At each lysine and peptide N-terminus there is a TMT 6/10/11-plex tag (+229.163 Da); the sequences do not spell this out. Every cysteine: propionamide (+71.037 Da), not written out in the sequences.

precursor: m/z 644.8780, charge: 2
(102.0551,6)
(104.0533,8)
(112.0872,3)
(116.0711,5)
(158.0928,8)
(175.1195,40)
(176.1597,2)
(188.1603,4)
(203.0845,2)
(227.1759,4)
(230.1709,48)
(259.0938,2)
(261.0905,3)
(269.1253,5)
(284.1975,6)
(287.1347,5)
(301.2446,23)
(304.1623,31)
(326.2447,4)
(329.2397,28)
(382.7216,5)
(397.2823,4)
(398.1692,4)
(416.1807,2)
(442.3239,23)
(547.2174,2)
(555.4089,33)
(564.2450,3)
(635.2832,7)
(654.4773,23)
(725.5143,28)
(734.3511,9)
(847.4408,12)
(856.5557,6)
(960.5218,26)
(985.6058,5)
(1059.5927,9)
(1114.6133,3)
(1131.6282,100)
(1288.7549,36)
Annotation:
102.0551,immonium E
104.0533,immonium M
112.0872,immonium R-NH3
158.0928,y1-NH3
175.1195,y1
203.0845,internal AM
227.1759,internal LL
230.1709,whole tag
259.0938,internal EE
261.0905,internal ME
284.1975,internal LVA
287.1347,y2-NH3
301.2446,a1
304.1623,y2
326.2447,internal LLV
329.2397,b1
397.2823,internal LLVA
416.1807,y3-NH3
442.3239,b2
547.2174,y4-NH3
555.4089,b3
564.2450,y4
635.2832,y5
654.4773,b4
725.5143,b5
734.3511,y6
847.4408,y7
856.5557,b6
960.5218,y8
985.6058,b7
1288.7549,precursor
Plausible peptides: {"VLLVAMEER": "99%"}
Mods: only the fixed ones
Error: -0.7 ppm
Intensity explained: 76%
Backbone bonds with an ion: 8 of 8
Precursor neutral mass: 1287.741 Da

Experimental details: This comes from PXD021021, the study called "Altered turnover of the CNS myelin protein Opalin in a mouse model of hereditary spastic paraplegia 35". Sample source (organism): Mus musculus. Sample details: material: brain myelin; mixed conditions: wild type and FA2H knockout at 6, 13 and 17 months. Cleavage enzyme: trypsin. Tandem mass spectra were obtained on LTQ Orbitrap Velos. Peaks come from MaxQuant's processed lists, in which most multiply charged fragments are given as 1+.